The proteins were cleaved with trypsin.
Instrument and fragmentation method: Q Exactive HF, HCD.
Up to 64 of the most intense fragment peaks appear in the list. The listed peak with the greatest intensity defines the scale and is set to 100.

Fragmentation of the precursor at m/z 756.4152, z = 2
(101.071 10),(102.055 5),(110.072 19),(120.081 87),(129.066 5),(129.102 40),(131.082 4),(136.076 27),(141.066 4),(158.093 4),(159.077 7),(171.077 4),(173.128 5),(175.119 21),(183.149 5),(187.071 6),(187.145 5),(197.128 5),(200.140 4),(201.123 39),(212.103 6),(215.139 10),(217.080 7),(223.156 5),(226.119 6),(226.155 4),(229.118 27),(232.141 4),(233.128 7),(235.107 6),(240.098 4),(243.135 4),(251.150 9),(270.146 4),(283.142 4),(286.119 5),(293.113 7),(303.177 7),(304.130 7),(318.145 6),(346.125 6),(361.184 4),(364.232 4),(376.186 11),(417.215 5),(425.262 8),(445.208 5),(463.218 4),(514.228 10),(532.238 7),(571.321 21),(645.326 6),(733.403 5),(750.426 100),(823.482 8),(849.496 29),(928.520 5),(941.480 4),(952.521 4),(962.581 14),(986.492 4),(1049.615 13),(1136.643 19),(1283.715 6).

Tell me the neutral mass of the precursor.
Subtract 1.00728 from the m/z and multiply the result by 2: 1510.816 Da.

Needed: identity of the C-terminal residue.
It is arginine (R).

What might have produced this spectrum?
DIFSSLVPVELHR
Certainty: confident, 99%

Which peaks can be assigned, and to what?
y1 at 175.119 | y3 at 425.262 | y6 at 750.426 | y7 at 849.496 | y8 at 962.581 | y9 at 1049.615 | y10 at 1136.643 | y11 at 1283.715 | b2 at 229.118 | b3 at 376.186 | b4 at 463.218 | y1-NH3 at 158.093 | y6-NH3 at 733.403 | b4-H2O at 445.208 | b5-H2O at 532.238 | b6-H2O at 645.326 | a2 at 201.123 | VP internal at 197.128 | EL-CO internal at 215.139 | LH-CO internal at 223.156 | FS internal at 235.107 | EL internal at 243.135 | LH internal at 251.150 | imm(E) at 102.055 | imm(H) at 110.072 | imm(F) at 120.081

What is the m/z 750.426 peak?
The identity of the m/z 750.426 peak is y6: the last 6 residues (PVELHR), charge 1+.

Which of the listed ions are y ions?
y1, y3, y6, y7, y8, y9, y10 and y11.

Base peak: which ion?
m/z 750.426 is assigned as y6, that is, the last 6 residues (PVELHR), charge 1+.